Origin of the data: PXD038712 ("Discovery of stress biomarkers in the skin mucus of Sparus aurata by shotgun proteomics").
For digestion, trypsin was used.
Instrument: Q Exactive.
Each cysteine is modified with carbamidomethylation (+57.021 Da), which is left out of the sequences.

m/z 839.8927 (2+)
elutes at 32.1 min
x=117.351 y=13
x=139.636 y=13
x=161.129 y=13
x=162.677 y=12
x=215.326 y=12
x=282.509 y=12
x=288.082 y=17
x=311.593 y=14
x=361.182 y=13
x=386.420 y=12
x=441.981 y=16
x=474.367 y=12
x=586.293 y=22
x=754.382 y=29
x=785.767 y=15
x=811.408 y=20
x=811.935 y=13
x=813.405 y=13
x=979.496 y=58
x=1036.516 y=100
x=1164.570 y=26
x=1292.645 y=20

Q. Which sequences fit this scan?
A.
  DGDVGAQGPAGPAGPAGER (confidence 99%)

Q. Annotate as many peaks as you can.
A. b3 (288.082), y3 (361.182), y6 (586.293), y8 (754.382), y9 (811.408), y11 (979.496), y12 (1036.516), y13 (1164.570), y15 (1292.645)

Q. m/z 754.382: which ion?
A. m/z 754.382 is y8: the last 8 residues (PAGPAGER), charge 1+.

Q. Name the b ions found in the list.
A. b3.